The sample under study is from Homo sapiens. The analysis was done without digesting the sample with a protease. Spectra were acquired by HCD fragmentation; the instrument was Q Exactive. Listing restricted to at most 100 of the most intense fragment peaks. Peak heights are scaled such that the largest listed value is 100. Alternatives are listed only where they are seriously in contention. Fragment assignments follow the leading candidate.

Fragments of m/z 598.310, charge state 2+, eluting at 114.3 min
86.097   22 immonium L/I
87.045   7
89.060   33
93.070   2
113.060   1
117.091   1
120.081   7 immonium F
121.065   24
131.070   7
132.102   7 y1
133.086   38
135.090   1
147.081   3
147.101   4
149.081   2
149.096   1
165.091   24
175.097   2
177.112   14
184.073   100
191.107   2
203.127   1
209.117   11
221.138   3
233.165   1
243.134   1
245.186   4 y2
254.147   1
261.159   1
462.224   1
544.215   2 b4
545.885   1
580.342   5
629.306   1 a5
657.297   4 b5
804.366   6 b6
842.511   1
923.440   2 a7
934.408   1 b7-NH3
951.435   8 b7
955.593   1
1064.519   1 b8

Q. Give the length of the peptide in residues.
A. The peptide is 9 residues long.

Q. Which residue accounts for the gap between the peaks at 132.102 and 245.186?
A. The spacing comes out at 113.084. That corresponds to leucine or isoleucine (L/I), residue mass 113.084.

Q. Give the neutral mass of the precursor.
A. 1194.605 Da, from (m/z − 1.00728) × 2.

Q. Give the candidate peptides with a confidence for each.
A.
1. NEYHLFFLL - 99%

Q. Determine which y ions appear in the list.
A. y1 and y2.

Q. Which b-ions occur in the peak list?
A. b4, b5, b6, b7 and b8.

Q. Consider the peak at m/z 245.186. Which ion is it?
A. That's y2 at m/z 245.186, in other words the last 2 residues (LL), charge 1+.